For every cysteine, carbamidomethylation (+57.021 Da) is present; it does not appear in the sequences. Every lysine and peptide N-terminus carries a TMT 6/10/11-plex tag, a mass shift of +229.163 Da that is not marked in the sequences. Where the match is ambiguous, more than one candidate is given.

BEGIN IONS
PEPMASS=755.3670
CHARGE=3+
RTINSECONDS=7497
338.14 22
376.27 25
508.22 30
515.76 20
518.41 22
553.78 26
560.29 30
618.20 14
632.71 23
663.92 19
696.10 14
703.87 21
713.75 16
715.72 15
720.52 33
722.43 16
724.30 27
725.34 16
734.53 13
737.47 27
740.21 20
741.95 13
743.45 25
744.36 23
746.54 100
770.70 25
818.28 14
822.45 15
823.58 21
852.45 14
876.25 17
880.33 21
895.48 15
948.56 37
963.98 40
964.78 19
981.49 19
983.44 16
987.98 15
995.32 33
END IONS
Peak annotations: b15++ at 963.98, b10++ at 720.52, y9 at 995.32, y4 at 508.22, y6 at 724.30, y2 at 338.14, b5 at 880.33, b9++ at 663.92, b6 at 981.49, y6 M+1 at 725.34
Candidate peptides:
  CVDYITQCGLTSEGIYR - 0.90
Molecular formula: C94[13C]4H155N24[15N]O32S2
Monoisotopic mass: 2263.0816 Da
Mass error: -1.1 ppm
Explained intensity: 28%
Backbone bonds with an ion: 8 of 16
Order not shown by the fragments: C1-I5, Q7-C8, S12-E13, G14-I15, Y16-R17

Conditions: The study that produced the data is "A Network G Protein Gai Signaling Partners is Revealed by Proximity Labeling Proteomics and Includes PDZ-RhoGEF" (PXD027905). The sample was taken from Homo sapiens. The digesting enzyme was trypsin. Precursors were fragmented using CID; instrument: Orbitrap Fusion. The fragment scans are low resolution (about ±0.5 m/z).